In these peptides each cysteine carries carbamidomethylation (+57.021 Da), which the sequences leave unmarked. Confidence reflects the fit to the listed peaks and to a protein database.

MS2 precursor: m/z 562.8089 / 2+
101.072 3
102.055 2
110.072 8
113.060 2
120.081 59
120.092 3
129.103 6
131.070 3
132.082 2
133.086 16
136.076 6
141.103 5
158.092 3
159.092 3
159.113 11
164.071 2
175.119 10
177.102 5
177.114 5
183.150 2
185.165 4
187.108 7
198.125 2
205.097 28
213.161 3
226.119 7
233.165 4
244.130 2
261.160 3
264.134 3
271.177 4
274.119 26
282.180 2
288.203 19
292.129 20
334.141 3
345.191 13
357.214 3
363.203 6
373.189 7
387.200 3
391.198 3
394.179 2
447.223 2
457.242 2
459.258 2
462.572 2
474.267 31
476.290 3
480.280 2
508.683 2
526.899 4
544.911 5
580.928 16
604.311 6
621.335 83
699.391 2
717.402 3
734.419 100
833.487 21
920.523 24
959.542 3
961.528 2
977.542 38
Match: FGSVLFGELR
Estimated confidence: firm
PTMs: none; Formula: C53H81N13O14; Calculated monoisotopic mass: 1123.6026 Da; Precursor mass error: +0.6 ppm; Share of listed intensity explained: 80%; Protein match: Iron-sulfur clusters transporter ATM1, mitochondrial (ATM1, P40416); Taxon: Saccharomyces cerevisiae; Measured neutral mass: 1123.603 Da; Order taken from the database: G7-E8
Labelled peaks: {"175.119": "y1 +R", "288.203": "y2 +L", "474.267": "y4 +GE", "621.335": "y5 +F", "734.419": "y6 +L", "833.487": "y7 +V", "920.523": "y8 +S", "977.542": "y9 +G", "205.097": "b2 +FG", "292.129": "b3 +S", "391.198": "b4 +V", "158.092": "y1-17", "271.177": "y2-17", "457.242": "y4-17", "604.311": "y5-17", "274.119": "b3-18", "373.189": "b4-18", "177.102": "a2", "264.134": "a3", "363.203": "a4", "159.113": "SV-28 internal", "185.165": "VL-28 internal", "187.108": "SV internal", "213.161": "VL internal", "226.119": "GSV-18 internal", "233.165": "LF-28 internal", "244.130": "GSV internal", "261.160": "LF internal", "334.141": "FGE internal", "357.214": "GSVL internal", "447.223": "LFGE internal", "102.055": "Imm-E", "120.081": "Imm-F"}

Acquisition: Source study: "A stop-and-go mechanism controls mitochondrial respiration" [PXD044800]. organism=Saccharomyces cerevisiae. Conditions of this sample: material: mitochondria. Digest: trypsin. Which instrument? Orbitrap Exploris 480.